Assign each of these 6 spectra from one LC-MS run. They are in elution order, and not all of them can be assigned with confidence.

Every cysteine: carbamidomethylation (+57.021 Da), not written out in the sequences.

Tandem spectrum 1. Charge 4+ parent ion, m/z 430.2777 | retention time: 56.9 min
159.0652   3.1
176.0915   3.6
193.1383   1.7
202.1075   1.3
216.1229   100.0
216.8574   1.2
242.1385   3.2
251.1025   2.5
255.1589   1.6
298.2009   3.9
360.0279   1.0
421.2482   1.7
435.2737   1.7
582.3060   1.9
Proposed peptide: not identified

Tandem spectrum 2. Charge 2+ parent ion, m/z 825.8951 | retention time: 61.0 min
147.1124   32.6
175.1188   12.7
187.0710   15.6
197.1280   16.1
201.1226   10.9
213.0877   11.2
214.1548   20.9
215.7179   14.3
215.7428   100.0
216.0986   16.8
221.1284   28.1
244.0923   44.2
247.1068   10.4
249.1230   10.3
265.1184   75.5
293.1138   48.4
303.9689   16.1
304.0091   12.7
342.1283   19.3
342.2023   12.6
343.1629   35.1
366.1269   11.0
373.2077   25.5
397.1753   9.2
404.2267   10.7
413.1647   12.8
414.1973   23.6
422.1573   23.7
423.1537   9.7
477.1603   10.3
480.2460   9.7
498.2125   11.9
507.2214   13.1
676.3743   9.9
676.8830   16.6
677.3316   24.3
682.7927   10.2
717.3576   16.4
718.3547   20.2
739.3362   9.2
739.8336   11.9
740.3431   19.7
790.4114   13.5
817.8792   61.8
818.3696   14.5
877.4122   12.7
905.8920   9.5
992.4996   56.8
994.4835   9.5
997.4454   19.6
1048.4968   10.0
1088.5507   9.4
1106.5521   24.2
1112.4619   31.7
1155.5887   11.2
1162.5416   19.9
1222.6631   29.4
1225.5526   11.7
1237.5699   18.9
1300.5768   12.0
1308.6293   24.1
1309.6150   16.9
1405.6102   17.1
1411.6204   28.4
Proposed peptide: unidentified

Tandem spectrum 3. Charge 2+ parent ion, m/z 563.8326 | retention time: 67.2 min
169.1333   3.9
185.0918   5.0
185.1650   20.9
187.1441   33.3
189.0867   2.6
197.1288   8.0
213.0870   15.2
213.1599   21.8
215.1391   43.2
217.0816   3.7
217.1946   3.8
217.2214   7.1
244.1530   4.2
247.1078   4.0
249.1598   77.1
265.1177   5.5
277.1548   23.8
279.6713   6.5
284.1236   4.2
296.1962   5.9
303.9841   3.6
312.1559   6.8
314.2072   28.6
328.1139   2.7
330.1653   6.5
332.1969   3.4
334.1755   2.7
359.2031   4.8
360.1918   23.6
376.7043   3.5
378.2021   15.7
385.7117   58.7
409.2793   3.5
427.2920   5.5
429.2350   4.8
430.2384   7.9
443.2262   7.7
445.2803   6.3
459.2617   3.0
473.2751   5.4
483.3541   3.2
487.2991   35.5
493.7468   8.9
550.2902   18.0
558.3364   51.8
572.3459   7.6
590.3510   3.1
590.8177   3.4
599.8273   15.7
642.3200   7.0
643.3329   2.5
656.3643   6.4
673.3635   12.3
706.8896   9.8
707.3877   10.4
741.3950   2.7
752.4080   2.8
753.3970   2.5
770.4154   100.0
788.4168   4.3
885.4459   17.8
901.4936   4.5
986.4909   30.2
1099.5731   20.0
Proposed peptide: unassigned
Several fragments fit a peptide of similar m/z: LYTLVLTDPDAPSRK [z=3] - b2 277.1548, b3 378.2021, y4 487.2991, y5 558.3364, b5 590.3510, y6 673.3635, y7 770.4154, y8 885.4459, y9 986.4909, y10 1099.5731

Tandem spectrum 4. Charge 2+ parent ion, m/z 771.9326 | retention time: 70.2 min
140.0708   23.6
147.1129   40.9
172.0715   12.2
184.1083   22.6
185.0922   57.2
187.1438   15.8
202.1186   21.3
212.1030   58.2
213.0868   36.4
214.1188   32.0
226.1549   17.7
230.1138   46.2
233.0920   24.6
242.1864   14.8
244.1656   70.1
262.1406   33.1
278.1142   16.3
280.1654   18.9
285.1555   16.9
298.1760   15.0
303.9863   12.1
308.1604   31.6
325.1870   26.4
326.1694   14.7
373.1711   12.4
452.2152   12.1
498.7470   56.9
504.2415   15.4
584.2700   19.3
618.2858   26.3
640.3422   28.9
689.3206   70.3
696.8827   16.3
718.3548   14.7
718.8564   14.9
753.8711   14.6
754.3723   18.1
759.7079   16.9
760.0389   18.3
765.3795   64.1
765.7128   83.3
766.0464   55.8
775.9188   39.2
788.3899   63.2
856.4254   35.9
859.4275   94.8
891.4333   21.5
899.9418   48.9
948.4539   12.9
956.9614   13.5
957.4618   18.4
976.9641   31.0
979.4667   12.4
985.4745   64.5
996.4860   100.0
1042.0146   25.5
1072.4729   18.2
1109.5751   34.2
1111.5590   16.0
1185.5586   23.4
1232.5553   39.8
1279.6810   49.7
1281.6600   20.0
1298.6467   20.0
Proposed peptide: unidentified

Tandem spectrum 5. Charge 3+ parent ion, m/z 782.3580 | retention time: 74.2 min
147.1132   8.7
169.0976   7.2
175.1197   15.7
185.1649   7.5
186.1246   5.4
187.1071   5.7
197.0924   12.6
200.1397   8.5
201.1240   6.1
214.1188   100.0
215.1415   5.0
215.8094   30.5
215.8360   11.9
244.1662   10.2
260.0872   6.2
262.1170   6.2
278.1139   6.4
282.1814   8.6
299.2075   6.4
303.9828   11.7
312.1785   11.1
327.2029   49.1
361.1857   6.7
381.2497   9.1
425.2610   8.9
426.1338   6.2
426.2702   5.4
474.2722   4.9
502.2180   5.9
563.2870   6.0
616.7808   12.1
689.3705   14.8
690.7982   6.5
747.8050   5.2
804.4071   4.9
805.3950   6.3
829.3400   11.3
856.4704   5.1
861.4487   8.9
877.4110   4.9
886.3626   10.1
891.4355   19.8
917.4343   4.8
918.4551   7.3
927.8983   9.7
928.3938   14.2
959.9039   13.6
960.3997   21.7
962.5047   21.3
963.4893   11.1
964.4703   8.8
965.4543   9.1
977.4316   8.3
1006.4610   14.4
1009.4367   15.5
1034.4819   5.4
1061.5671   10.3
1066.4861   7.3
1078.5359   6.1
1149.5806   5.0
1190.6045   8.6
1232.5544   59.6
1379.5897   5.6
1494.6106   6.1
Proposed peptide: no reliable match

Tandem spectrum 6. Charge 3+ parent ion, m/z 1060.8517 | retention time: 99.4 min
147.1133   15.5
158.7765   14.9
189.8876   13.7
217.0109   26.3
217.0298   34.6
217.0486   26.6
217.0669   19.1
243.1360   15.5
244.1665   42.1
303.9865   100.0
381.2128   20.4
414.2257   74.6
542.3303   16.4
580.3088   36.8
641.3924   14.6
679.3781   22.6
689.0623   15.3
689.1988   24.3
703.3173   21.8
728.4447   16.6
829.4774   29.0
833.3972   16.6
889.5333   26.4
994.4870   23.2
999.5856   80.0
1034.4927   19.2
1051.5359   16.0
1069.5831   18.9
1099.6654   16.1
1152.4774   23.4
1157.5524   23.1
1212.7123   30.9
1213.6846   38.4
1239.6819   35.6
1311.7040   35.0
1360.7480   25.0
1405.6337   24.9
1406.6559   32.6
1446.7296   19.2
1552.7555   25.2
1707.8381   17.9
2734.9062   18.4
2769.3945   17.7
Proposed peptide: no reliable match
Several fragments fit a peptide of similar m/z: LLAETHYQLGLAYGYNSQYDEAVAQFSK [z=3] - y1 147.1133, y3 381.2128, y5 580.3088, y6 679.3781, y9 994.4870, y10 1157.5524

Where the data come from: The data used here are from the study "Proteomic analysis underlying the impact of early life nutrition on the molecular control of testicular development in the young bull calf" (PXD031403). Sample organism: Bos taurus. Recorded for this sample: material: testes parenchyma. Protease: trypsin. Instrument: Q Exactive; fragmentation: HCD.